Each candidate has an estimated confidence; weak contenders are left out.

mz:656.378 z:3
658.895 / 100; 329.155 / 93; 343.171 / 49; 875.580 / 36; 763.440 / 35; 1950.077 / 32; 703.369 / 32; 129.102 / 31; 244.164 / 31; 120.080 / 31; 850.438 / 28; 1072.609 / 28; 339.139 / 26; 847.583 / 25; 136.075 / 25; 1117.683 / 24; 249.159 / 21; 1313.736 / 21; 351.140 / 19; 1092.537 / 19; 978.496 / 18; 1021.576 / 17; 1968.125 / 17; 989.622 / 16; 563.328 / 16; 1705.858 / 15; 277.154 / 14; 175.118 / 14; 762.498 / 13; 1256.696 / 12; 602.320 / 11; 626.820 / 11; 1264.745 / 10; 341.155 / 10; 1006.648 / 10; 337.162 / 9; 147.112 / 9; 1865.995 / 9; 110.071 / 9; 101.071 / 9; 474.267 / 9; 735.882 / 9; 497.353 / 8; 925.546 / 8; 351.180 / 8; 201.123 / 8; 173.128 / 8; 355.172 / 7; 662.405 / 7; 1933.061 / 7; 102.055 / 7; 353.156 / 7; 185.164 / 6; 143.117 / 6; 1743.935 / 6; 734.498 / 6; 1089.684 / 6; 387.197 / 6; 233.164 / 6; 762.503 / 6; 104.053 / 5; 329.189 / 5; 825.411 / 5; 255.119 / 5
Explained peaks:
b(8)	875.580
y(6)	703.369
imm F	120.080
y(7)	850.438
a(8)	847.583
b(10)	1117.683
y(9)	1092.537
y(8)	978.496
b(9)	989.622
y(1)	175.118
b(7)	762.498
y(5)	602.320
b(11)	1264.745
imm Q	101.071
y(4)	474.267
y(13) 2+	735.882
b(4)	497.353
a(7)	734.498
a(10)	1089.684
Likeliest peptide: RLKVPPAINQFTQALDR
Confidence in the match: firm, 99%
Other contenders: -
Explained intensity: 29%; Cleavages seen: 9 of 16; Residues the ladder does not order: R1-V4, P5-A7, A14-D16

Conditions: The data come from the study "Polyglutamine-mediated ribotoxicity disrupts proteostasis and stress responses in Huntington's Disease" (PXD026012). The study's record names Homo sapiens and Mus musculus. Recorded for this sample: method: HCD, Orbitrap MS/MS peak list (MaxQuant). The digestion used trypsin. The peak lists were processed by MaxQuant, which moves fragments of known charge to their 1+ m/z.